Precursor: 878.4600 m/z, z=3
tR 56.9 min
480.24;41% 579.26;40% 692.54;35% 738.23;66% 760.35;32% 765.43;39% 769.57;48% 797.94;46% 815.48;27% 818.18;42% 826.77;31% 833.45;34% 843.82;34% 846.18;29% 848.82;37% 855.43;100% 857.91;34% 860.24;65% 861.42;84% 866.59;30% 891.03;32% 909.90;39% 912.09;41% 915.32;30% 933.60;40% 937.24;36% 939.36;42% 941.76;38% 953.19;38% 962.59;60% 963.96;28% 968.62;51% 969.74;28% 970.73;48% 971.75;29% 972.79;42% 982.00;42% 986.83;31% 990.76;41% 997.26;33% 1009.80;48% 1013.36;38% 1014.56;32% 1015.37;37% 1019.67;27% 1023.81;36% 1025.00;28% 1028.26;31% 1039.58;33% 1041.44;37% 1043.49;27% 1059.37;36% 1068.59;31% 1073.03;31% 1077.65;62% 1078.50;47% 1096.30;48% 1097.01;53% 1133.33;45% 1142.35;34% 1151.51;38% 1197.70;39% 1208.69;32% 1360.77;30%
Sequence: SSNPEKEISTSLYTGAIYLVFDAK (99%)
Chemical formula: C119H185N27O40; Explained intensity: 25%; Bonds covered: 10 of 23; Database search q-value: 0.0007; Protein: Protein P102-copy 1 (MHP7448_0199, Q4A8G6); Protein positions: 729-752; Protein's organism: Mesomycoplasma hyopneumoniae; Precursor neutral mass: 2632.358 Da; Order not fixed by the main ion series: S1-L12, F21-D22, A23-K24
Fragment matches: 855.43 y7, 1077.65 b20++, 968.62 y8, 769.57 b14++, 797.94 b15++, 480.24 y4, 579.26 y5, 1197.70 y11, 692.54 y6, 833.45 b16++, 1039.58 y9, 1208.69 b22++, 1028.26 b19++, 1360.77 y12, 969.74 y8 13C

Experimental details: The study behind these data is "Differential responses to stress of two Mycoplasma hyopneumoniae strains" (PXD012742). The study covers Mesomycoplasma hyopneumoniae J and Mesomycoplasma hyopneumoniae 7448. The study compares proteome responses to heat and oxidative stress between a pathogenic (7448) and a non-pathogenic (J) strain of Mycoplasma hyopneumoniae. Cultures of each strain were grown under control or stress conditions, with biological replicates each analysed twice by LC-MS/MS. The proteins underwent trypsin digestion. Fragmentation by CID; spectra measured on LTQ Orbitrap Elite. Fragment tolerance: 0.5 m/z.